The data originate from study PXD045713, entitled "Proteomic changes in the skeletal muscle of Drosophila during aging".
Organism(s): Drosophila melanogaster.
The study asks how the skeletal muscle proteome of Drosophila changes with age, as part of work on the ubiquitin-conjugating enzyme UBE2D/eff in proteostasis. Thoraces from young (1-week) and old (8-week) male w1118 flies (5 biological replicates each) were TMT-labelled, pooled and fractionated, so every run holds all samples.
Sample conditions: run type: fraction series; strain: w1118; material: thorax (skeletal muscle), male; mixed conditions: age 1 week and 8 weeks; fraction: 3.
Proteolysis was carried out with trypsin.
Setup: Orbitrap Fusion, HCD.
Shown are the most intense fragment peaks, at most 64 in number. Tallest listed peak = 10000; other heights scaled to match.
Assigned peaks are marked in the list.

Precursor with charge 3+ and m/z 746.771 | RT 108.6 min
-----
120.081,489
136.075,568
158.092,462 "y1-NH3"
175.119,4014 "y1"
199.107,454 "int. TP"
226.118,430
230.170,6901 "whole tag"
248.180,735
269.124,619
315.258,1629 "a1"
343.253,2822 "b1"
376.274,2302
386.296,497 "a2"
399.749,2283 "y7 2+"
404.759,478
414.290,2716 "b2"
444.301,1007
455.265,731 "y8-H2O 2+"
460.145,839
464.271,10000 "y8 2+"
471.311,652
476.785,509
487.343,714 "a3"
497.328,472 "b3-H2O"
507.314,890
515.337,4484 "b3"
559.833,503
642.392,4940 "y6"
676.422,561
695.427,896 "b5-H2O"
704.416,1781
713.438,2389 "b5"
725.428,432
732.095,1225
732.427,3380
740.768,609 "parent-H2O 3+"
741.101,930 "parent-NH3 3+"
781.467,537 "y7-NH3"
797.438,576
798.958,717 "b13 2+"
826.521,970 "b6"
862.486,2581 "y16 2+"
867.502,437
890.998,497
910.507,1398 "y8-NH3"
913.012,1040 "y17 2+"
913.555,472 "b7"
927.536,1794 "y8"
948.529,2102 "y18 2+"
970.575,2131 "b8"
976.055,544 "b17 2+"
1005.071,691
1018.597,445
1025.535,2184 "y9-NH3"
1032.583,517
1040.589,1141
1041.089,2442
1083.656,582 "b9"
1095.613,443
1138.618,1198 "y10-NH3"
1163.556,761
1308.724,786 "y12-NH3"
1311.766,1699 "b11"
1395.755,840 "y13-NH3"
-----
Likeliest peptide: (+229.16)-LATPTLSGLLDERPGVTIR 99%
Formula: C96[13C]4H173N26[15N]O30
Monoisotopic mass: 2237.2946 Da
Matched intensity: 73%
Backbone bonds with an ion: 13 of 18
Measured neutral mass: 2237.291 Da
Stretches of unproven order: P4-T5, L10-D11, P14-T17